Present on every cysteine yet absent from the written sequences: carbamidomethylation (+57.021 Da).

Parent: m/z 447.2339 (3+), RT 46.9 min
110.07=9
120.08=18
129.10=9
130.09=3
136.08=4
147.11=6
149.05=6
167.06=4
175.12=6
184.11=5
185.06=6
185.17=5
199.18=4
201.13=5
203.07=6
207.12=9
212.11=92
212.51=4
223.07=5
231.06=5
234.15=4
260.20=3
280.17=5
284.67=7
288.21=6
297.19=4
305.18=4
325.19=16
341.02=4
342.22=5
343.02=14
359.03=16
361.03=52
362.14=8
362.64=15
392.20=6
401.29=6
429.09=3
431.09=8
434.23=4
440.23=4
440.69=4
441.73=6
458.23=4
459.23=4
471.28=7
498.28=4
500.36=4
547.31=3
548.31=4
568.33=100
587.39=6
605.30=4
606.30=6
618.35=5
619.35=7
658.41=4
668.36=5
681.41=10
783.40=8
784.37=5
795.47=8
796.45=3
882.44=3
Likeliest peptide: TENLVDSSVTFK
Probability correct: 45%
Runners-up: LEQYTSAIEGTK, 15%
More than one sequence is compatible with the scan.
Measured neutral mass: 1338.680 Da
Annotated peaks under the best match:
120.08,F immonium
129.10,y1-H2O
783.40,y7
441.73,y8++
147.11,y1
392.20,y7++
668.36,y6
498.28,y9++
458.23,b4
882.44,y8
130.09,y1-NH3

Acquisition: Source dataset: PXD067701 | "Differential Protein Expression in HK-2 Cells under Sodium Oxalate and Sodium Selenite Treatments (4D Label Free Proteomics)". Source species: Homo sapiens. Conditions of this sample: strain: HK-2; material: cells; treatment: sodium oxalate. For digestion, trypsin was used. Tandem mass spectra were obtained on Q Exactive by means of HCD fragmentation.